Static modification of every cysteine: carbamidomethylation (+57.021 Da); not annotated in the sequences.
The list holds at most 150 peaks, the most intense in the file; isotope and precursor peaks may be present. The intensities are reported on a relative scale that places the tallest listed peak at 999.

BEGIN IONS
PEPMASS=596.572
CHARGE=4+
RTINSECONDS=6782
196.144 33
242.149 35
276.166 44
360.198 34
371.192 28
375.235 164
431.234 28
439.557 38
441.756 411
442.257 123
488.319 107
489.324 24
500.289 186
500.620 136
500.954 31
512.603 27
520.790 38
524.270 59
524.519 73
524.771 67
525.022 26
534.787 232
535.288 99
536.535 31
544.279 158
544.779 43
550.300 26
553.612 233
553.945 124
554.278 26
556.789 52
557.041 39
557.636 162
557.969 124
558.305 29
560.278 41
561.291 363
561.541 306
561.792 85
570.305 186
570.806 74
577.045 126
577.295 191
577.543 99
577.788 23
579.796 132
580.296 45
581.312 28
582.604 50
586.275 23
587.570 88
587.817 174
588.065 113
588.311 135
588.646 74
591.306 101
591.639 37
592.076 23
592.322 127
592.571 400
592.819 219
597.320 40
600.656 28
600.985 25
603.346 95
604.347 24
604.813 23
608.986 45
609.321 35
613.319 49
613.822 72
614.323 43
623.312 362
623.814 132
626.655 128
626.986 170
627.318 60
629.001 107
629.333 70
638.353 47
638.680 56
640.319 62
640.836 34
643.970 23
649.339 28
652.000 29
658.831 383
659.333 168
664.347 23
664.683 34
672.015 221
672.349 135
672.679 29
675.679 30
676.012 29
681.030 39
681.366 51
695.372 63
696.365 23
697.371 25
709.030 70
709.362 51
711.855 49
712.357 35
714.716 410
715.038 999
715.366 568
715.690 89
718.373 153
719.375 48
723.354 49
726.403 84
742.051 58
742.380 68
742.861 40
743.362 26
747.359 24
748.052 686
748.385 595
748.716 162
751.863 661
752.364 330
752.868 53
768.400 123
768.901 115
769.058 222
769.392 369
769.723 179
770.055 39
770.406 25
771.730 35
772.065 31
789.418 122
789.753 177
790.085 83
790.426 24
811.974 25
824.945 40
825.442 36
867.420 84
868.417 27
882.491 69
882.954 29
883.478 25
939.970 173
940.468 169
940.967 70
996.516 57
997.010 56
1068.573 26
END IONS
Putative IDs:
#1 QITQLEGDRRQNLLDDLVTR (high)
Elemental formula: C99H171N33O35
Bonds covered: 11 of 19
Organism: Mus musculus
Measured neutral mass: 2382.259 Da
Assigned peaks: 242.149 is b2; 276.166 is y2; 375.235 is y3; 488.319 is y4; 489.324 is y4 13C; 500.289 is y12^3; 500.620 is y12^3 13C; 500.954 is y12^3 13C2; 520.790 is y9-H2O^2; 557.636 is y14^3; 557.969 is y14^3 13C; 558.305 is y14^3 13C2; 592.076 is parent-H2O^4; 592.322 is parent-NH3^4; 600.656 is y15^3; 600.985 is y15^3 13C; 603.346 is y5; 604.347 is y5 13C; 681.030 is y17^3; 681.366 is y17^3 13C; 695.372 is b6-H2O; 711.855 is b12-NH3^2; 712.357 is b12-NH3^2 13C; 714.716 is y18^3; 718.373 is y6; 719.375 is y6 13C; 768.400 is b13-NH3^2; 768.901 is b13-NH3^2 13C; 770.406 is b7; 824.945 is b14-NH3^2; 825.442 is b14-NH3^2 13C; 867.420 is b8-H2O; 868.417 is b8-H2O 13C; 939.970 is b16-NH3^2; 940.468 is b16-NH3^2 13C; 940.967 is b16-NH3^2 13C2; 996.516 is b17-NH3^2; 997.010 is b17-NH3^2 13C

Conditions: The sample material stems from Mus musculus. Recorded for this sample: run type: fraction series; strain: C57BL/6; material: hippocampus; extract: synaptosome fraction; treatment: DSSO cross-linking; fraction: SCX fraction 18. Digestion enzyme: trypsin. Instrument used: LTQ Orbitrap Elite. Fragmentation used: CID.